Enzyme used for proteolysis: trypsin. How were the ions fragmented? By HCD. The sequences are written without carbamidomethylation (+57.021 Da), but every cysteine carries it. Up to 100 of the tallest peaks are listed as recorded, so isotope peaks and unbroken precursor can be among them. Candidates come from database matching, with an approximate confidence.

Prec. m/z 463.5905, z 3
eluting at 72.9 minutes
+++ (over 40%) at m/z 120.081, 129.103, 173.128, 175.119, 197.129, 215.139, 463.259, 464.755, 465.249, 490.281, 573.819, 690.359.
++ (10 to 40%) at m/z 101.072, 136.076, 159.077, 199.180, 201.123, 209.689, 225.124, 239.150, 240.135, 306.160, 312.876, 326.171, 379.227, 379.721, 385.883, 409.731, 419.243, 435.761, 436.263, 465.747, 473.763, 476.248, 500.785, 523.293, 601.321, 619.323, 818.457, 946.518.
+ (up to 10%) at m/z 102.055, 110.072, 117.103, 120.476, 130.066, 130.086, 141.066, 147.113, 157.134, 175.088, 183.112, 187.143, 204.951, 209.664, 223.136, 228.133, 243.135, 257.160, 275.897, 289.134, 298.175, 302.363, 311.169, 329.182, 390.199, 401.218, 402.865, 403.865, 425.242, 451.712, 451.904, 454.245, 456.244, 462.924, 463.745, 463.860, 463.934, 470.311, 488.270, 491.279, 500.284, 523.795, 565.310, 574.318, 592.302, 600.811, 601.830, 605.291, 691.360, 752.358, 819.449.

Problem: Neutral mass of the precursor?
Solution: Take the m/z, subtract 1.00728, multiply what remains by 3, and you get 1387.750 Da.

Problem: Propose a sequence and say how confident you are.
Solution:
1. ELTVQKAEALMR (near certain, 99%)

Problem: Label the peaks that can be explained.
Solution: 101.072 is imm(Q); 102.055 is a1; 173.128 is TV-CO internal; 175.119 is y1; 183.112 is TV-H2O internal; 201.123 is TV internal; 215.139 is a2; 225.124 is b2-H2O; 228.133 is VQ internal; 243.135 is b2; 257.160 is QK internal; 289.134 is y2-NH3; 306.160 is y2; 311.169 is TVQ-H2O internal; 326.171 is b3-H2O; 329.182 is TVQ internal; 401.218 is y7-NH3++; 409.731 is y7++; 419.243 is y3; 425.242 is b4-H2O; 465.249 is y8-NH3++; 465.747 is y8-NH3++ iso1; 473.763 is y8++; 490.281 is y4; 491.279 is y4 iso1; 523.293 is y9++; 523.795 is y9++ iso1; 565.310 is y10-NH3++; 573.819 is y10++; 574.318 is y10++ iso1; 619.323 is y5; 690.359 is y6; 691.360 is y6 iso1; 818.457 is y7; 946.518 is y8